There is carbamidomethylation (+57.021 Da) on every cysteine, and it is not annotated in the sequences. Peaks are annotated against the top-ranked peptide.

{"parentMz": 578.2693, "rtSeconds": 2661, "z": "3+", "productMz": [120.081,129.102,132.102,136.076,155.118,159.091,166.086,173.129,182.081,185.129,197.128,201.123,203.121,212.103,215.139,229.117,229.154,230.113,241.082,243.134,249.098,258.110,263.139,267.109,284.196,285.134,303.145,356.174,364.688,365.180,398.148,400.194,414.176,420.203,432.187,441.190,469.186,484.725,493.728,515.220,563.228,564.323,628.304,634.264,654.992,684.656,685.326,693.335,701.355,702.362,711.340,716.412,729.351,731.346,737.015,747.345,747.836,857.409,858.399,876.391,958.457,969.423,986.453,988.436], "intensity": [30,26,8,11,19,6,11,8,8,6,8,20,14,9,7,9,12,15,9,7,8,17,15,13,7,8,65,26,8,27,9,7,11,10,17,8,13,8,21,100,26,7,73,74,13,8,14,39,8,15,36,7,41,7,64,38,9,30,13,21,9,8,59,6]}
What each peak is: [(515.220, "b4"), (634.264, "y5"), (628.304, "b5"), (303.145, "y2"), (986.453, "b8"), (729.351, "b6"), (747.345, "y6"), (711.340, "b6-H2O"), (120.081, "imm. F"), (857.409, "b7"), (365.180, "b6^2+"), (563.228, "y4"), (356.174, "b6-H2O^2+"), (493.728, "b8^2+"), (876.391, "y7"), (201.123, "internal-DL-CO"), (258.110, "internal-QE"), (432.187, "y3"), (230.113, "internal-TQ"), (469.186, "internal-AMEH"), (267.109, "internal-EH"), (166.086, "y1"), (414.176, "y3-H2O"), (420.203, "b7-H2O^2+"), (958.457, "a8"), (212.103, "internal-TQ-H2O"), (229.117, "internal-DL"), (398.148, "internal-MEH"), (969.423, "b8-NH3"), (484.725, "b8-H2O^2+"), (285.134, "y2-H2O"), (249.098, "internal-EH-H2O"), (197.128, "internal-LT-H2O"), (701.355, "a6"), (215.139, "internal-LT"), (400.194, "b3"), (243.134, "internal-EI"), (185.129, "internal-IA")]
Proposed peptide: RDQDLTQEIAMEHF, 99%
PTMs: none | Precursor error: -1.5 ppm | Intensity explained: 71% | Cleavages seen: 11 of 13 | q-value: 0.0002 | Source protein: A-kinase anchor protein 8-like (AKAP8L, Q9ULX6) | Residues: 462-475 | Taxon: Homo sapiens | Observed mass: 1731.786 Da

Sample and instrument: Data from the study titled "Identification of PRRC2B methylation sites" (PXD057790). Biological source: Homo sapiens. The study asks whether arginines in the RG-rich regions of the human RNA-binding protein PRRC2B are methylated. HA-tagged PRRC2B was immunoprecipitated from transfected HEK 293T cells, digested with chymotrypsin and analysed by LC-MS/MS to map methylated arginines. Anti-HA immunoprecipitation from HEK 293T cells; S-trap digestion with chymotrypsin, reduction and alkylation, Oasis HLB cleanup; nanoAcquity nanoLC on Q Exactive Plus, DDA Top10; Proteome Discoverer search for arginine methylation. Sample conditions: strain: HEK 293T; extract: chymotrypsin digest. Digestion: chymotrypsin. Fragmentation was done with HCD.